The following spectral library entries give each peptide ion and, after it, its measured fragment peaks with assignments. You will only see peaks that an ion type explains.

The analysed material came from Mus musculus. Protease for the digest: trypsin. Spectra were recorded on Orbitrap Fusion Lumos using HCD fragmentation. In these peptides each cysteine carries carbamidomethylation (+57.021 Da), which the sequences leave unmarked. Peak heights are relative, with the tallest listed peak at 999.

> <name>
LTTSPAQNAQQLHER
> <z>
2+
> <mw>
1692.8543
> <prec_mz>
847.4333
# m/z Intensität Zuordnung
1 175.118 124 y1+
2 187.143 97 a2+
3 215.138 159 b2+
4 298.175 143 b3-H2O+
5 304.161 156 y2+
6 385.208 148 b4-H2O+
7 441.220 312 y3+
8 553.766 93 y9-NH3++
9 554.300 243 y4+
10 637.814 231 y11-NH3++
11 646.330 999 y11++
12 681.333 180 y12-NH3++
13 682.362 183 y5+
14 689.845 342 y12++
15 740.368 227 y13++
16 790.891 129 y14++
17 810.425 247 y6+
18 838.922 167 parent-NH3++
19 881.459 257 y7+
20 995.505 415 y8+
21 1123.560 223 y9+
22 1194.606 142 y10+
23 1291.652 645 y11+
24 1378.678 98 y12+
Confidence: very strong

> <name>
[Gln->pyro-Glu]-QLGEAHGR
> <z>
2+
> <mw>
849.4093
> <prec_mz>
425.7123
# m/z Intensität Zuordnung
1 158.092 39 y1-NH3+
2 175.118 392 y1+
3 197.128 66 a2+
4 232.140 94 y2+
5 310.141 123 b6++
6 369.198 86 y3+
7 440.236 118 y4+
8 602.251 87 b6-NH3+
9 619.278 999 b6+
10 626.301 73 y6+
Confidence: very strong

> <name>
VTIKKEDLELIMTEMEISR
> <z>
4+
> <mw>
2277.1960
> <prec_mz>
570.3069
# m/z Intensität Zuordnung
1 173.128 119 a2+
2 175.118 234 y1+
3 201.123 255 b2+
4 262.150 316 y2+
5 343.234 198 TIK internal
6 375.235 641 y3+
7 486.268 290 y4-H2O+
8 504.277 999 y4+
9 528.803 122 b9++
10 585.343 379 b10++
11 635.319 924 y5+
12 641.884 248 b11++
13 746.352 126 y6-H2O+
14 748.920 133 b13-H2O++
15 764.363 304 y6+
16 865.411 212 y7+
17 1056.597 96 b9+
Confidence: very strong

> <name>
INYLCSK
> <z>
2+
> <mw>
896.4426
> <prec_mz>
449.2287
# m/z Intensität Zuordnung
1 129.102 196 y1-H2O+
2 133.043 178 Imm-C(cam)
3 136.076 213 Imm-Y
4 147.113 124 y1+
5 200.139 96 a2+
6 211.108 199 b2-NH3+
7 228.134 349 b2+
8 234.145 285 y2+
9 248.071 85 CS internal
10 249.160 83 YL-CO internal
11 250.118 168 NY-CO internal
12 277.155 85 YL internal
13 278.113 169 NY internal
14 376.165 108 y3-H2O+
15 377.151 81 y3-NH3+
16 391.198 241 b3+
17 394.176 999 y3+
18 437.186 119 YLC internal
19 507.259 521 y4+
20 670.323 713 y5+
21 767.339 413 y6-NH3+
22 784.366 693 y6+
Confidence: very strong